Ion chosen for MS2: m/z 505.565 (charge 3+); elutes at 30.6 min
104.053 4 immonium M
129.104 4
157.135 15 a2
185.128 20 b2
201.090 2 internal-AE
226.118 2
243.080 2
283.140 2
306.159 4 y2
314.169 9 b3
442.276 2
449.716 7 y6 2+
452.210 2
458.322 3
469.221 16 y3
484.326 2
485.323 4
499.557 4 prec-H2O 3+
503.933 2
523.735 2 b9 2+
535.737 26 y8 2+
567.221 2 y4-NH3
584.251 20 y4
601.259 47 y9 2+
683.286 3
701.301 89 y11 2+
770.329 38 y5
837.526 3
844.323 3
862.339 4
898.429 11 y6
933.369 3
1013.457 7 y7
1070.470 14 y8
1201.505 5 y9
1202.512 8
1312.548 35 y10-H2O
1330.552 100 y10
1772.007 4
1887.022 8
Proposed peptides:
* LAEMGDKWDYMR - confident, 99%
Mods: none
Share of listed intensity explained: 89%
Bonds covered: 10 of 11
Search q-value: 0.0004
Organism: Trypanosoma brucei
Residues the ladder does not order: M11-R12

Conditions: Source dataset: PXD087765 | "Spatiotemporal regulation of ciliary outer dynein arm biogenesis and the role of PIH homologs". The sample comes from Trypanosoma brucei. The study examines how PIH proteins, acting as cytoplasmic assembly factors, contribute to outer dynein arm assembly in Trypanosoma brucei. Proximity labelling (BioID) of four PIH proteins was performed, and cytosolic outer dynein arm complexes were pulled down via YFP-tagged intermediate chain IC1 from wild-type and PIH1D1 RNAi-depleted cells (72 h induction) to identify interactors. The sample: genotype: PIH1D1 RNAi knockdown. Peptides were produced with trypsin as the protease. Instrument of acquisition: TripleTOF 5600.